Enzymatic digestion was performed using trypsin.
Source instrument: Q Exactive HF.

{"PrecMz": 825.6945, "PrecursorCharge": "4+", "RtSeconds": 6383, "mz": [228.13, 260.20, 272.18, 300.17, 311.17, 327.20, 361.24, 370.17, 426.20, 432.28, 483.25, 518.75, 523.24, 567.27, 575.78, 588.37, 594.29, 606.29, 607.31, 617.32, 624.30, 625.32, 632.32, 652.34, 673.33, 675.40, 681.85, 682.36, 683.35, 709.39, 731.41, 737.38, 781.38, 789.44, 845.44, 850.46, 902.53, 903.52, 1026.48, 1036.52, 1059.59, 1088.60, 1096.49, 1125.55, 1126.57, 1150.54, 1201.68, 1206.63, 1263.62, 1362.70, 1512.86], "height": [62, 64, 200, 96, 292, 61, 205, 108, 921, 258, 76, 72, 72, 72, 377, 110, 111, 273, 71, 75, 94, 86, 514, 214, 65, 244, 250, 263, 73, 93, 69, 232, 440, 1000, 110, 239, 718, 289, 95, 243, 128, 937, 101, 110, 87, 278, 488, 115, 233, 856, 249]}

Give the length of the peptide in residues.
It contains 31 residues.

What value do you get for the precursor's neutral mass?
Result 3298.749 Da; calc: (m/z − 1.00728) × 4.

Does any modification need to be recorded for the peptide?
No, none to report.

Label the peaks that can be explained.
228.13 → int. NL
260.20 → y_2
272.18 → int. LW-CO
300.17 → int. LW
311.17 → int. PVN
327.20 → int. NLV
361.24 → y_3
370.17 → int. PSAN
426.20 → int. PVND
432.28 → y_4
483.25 → int. PSANL
518.75 → b_10²⁺
567.27 → b_11-NH3²⁺
575.78 → b_11²⁺
588.37 → y_6
632.32 → b_12²⁺
652.34 → b_6
673.33 → b_13-NH3²⁺
675.40 → y_7
681.85 → b_13²⁺
682.36 → b_13²⁺ M+1
781.38 → b_7
789.44 → y_8
902.53 → y_9
1036.52 → b_10
1088.60 → y_10
1150.54 → b_11
1201.68 → y_11
1263.62 → b_12
1362.70 → b_13
1512.86 → y_14

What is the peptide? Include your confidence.
1) SKDHAIEPSANLVPVNDPTLLWINSGVATLK (confidence 99%)

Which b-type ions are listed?
b6, b7, b10, b11, b12 and b13.

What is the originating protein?
Alanine--tRNA ligase (alaS, Q8CWY0), residues 19 to 49.

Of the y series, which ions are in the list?
y2, y3, y4, y6, y7, y8, y9, y10, y11 and y14.

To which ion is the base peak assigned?
The peak at m/z 789.44 comes from y_8, that is, the last 8 residues (NSGVATLK), charge 1+.